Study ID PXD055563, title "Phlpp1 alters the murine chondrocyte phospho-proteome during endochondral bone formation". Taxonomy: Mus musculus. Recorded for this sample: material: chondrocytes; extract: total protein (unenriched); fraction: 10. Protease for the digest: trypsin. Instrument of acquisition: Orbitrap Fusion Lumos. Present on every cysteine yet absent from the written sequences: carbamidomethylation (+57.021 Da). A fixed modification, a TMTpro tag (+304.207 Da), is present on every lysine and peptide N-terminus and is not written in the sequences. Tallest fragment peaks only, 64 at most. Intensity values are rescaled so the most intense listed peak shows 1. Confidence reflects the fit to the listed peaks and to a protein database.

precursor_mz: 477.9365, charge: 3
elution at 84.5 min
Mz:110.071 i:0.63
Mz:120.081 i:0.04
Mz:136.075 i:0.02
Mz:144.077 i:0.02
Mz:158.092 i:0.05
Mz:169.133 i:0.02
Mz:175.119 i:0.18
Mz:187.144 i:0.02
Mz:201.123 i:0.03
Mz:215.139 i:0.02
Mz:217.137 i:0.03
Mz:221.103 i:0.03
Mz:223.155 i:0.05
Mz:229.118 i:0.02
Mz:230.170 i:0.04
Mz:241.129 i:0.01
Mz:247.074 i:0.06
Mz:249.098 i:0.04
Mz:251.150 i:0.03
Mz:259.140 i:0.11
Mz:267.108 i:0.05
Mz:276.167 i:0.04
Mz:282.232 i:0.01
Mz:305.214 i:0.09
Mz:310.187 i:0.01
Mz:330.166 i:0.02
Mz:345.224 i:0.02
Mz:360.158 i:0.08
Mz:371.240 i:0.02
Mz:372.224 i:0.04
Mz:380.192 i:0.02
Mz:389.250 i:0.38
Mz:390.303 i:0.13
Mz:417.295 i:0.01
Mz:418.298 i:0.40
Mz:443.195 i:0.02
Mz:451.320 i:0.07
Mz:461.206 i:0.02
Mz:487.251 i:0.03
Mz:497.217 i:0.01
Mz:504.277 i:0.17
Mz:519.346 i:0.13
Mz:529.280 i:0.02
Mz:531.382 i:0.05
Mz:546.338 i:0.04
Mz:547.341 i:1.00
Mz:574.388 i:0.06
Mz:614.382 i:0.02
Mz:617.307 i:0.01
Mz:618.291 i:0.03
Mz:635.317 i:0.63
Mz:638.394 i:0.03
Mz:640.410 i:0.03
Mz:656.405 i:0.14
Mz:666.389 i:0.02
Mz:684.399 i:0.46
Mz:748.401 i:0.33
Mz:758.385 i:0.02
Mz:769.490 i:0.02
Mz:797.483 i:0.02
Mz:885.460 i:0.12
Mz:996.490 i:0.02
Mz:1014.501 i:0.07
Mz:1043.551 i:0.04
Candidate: LEHIMDLTR
ID confidence: secure
Next best: -
Error: +0.0 ppm
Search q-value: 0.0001
Source protein: Cytoplasmic dynein 1 heavy chain 1 (Dync1h1, Q9JHU4)
Position in protein: 2441-2449
Protein's organism: Mus musculus
Observed mass: 1430.788 Da
Stretches of unproven order: none
Annotated peaks: 110.071: immonium H; 158.092: y1-NH3; 175.119: y1; 187.144: internal LT-CO; 201.123: internal DL-CO; 215.139: internal LT; 223.155: internal HI-CO; 229.118: internal DL; 247.074: internal MD; 249.098: internal EH-H2O; 251.150: internal HI; 259.140: y2-NH3; 267.108: internal EH; 276.167: y2; 305.214: cleaved tag; 330.166: internal DLT; 360.158: internal IMD; 371.240: y3-H2O; 372.224: y3-NH3; 380.192: internal EHI; 389.250: y3; 390.303: a1; 418.298: b1; 461.206: internal MDLT; 487.251: y4-NH3; 497.217: internal HIMD; 504.277: y4; 519.346: a2; 547.341: b2; 617.307: y5-H2O; 618.291: y5-NH3; 635.317: y5; 656.405: a3; 666.389: b3-H2O; 684.399: b3; 748.401: y6; 769.490: a4; 797.483: b4; 885.460: y7; 996.490: y8-H2O; 1014.501: y8; 1043.551: b6